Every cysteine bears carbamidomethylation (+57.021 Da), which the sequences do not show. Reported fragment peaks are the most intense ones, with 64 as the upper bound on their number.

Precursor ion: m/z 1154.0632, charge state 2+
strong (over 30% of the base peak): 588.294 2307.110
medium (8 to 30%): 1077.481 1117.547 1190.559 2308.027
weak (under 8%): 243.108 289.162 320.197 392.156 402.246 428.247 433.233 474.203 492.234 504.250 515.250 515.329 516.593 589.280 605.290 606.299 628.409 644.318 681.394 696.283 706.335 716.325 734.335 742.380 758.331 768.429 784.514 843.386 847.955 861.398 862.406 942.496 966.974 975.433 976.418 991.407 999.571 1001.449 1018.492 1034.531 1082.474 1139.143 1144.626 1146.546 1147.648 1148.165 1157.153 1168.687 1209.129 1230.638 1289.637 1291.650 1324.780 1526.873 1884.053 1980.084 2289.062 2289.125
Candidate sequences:
1. FLDGATEGNLVITDSWPGQMR, probability 0.90
Modifications: none
Precursor mass error: +5.1 ppm
Share of listed intensity explained: 59%
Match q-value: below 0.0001
Stretches of unproven order: F1-A5, G8-L10, S15-W16, P17-R21
Ions assigned: {"504.250": "b5", "588.294": "y5", "605.290": "b6", "716.325": "b7-18", "734.335": "b7", "843.386": "y7-18", "861.398": "y7", "976.418": "y8", "1001.449": "b10-17", "1018.492": "b10", "1077.481": "y9", "1117.547": "b11", "1190.559": "y10", "1230.638": "b12", "1289.637": "y11", "2307.110": "p"}

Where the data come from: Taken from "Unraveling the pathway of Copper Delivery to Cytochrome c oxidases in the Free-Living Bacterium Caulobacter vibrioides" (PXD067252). The sample was prepared from Caulobacter vibrioides NA1000. Recorded for this sample: strain: NA1000; material: whole cells. The protease used was trypsin. Mass spectrometer: timsTOF Pro.